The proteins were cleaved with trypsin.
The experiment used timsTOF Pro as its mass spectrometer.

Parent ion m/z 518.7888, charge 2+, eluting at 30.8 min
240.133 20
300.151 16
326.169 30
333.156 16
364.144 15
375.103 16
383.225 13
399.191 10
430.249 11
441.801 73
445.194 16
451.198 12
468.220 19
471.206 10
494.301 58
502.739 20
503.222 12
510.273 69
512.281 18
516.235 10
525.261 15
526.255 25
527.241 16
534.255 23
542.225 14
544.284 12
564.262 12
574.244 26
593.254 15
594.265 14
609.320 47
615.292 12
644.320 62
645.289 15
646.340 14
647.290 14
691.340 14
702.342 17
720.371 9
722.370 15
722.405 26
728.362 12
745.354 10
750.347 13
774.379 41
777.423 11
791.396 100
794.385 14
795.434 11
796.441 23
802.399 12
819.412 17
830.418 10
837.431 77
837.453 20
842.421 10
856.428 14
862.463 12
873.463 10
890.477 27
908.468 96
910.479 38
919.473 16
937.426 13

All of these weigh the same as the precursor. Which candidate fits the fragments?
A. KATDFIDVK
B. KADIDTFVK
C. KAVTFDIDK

Chosen: B (KADIDTFVK). Matched fragment ions of the b and y series: 4 for A, 7 for B and 3 for C.

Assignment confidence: 99%
Identified fragments: 791.396 is b7; 908.468 is y8; 837.431 is y7; 510.273 is prec-NH3^2; 644.320 is b6; 494.301 is y4; 609.320 is y5; 722.405 is y6; 526.255 is b5-NH3; 819.412 is y7-H2O; 445.194 is DIDT internal; 525.261 is b5-H2O